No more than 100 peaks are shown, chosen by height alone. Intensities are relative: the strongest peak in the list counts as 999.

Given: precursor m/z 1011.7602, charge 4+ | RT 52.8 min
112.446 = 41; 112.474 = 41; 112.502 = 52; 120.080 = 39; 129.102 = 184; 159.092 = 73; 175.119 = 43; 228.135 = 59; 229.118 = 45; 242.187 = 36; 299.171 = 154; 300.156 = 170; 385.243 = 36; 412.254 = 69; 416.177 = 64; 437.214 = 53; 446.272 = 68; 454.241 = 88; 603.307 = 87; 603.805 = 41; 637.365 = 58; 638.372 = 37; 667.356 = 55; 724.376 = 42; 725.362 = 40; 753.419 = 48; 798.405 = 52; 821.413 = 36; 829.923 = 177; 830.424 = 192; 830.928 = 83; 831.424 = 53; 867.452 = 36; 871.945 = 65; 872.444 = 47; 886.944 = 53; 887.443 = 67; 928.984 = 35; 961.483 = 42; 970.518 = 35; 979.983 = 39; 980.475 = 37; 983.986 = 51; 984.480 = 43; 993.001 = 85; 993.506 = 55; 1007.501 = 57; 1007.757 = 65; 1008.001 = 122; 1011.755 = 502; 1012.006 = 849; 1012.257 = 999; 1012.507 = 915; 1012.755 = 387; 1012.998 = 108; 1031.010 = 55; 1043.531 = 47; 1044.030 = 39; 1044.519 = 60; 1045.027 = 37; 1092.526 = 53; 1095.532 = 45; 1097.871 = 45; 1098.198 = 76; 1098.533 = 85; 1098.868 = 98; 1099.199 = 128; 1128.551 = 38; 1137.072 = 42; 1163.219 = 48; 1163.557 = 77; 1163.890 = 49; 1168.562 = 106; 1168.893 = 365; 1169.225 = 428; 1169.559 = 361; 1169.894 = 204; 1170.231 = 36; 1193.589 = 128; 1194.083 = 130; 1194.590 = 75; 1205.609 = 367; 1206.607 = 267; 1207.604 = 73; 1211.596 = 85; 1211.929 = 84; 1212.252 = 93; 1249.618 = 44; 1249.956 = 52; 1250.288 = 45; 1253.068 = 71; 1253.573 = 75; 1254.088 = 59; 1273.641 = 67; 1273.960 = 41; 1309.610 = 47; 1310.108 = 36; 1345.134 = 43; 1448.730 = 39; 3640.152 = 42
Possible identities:
* LN[Deamidated]ALKPDNRIESEGGFIETWNPNNKPFQC[Carbamidomethyl]AGVALSR 60%
* LNALKPDN[Deamidated]RIESEGGFIETWNPNNKPFQC[Carbamidomethyl]AGVALSR 25%
* anything else 15%
The fragments leave the site open.
Observed mass: 4043.012 Da
Labelled peaks (top candidate):
- 175.119: y1
- 446.272: y4
- 961.483: y9
- 1205.609: y11
- 603.307: y11^2
- 667.356: y12^2
- 724.376: y13^2
- 829.923: y15^2
- 886.944: y16^2
- 979.983: y17^2
- 1097.871: y29^3
- 1168.562: y31^3
- 229.118: b2
- 300.156: b3
- 753.419: b7
- 867.452: b8
- 798.405: b15^2
- 871.945: b16^2
- 993.001: b18^2
- 1043.531: b19^2
- 1193.589: b21^2
- 821.413: y15-NH3^2
- 983.986: b18-H2O^2
- 1007.501: precursor-NH3^4
- 1011.755: precursor^4
- 228.135: int. AGV
- 242.187: int. LK
- 299.171: int. AGVA
- 454.241: int. PNNK
- 725.362: int. PDNRIE
- 120.080: immonium F
- 159.092: immonium W
- 603.805: y11^2+i
- 830.424: y15^2+i
- 830.928: y15^2+2i
- 831.424: y15^2+3i
- 872.444: b16^2+i
- 887.443: y16^2+i
- 984.480: b18-H2O^2+i
- 993.506: b18^2+i
- 1007.757: precursor-NH3^4+i
- 1008.001: precursor-NH3^4+2i
- 1012.006: precursor^4+i
- 1012.257: precursor^4+2i
- 1012.507: precursor^4+3i
- 1044.030: b19^2+i
- 1098.198: y29^3+i
- 1098.533: y29^3+2i
- 1098.868: y29^3+3i
- 1168.893: y31^3+i
- 1169.225: y31^3+2i
- 1169.559: y31^3+3i
- 1194.083: b21^2+i
- 1194.590: b21^2+2i
- 1206.607: y11+i
- 1207.604: y11+2i

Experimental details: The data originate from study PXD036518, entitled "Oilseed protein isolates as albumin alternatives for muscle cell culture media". Sample conditions: organism: Glycine max; material: soybean protein isolate; extract: alkaline extraction, acid precipitation, soluble at pH 7.2, ultrafiltration 3 kDa. The protein sample was treated with trypsin for digestion. For these measurements the instrument was Orbitrap Exploris 480 and fragmentation was done by HCD.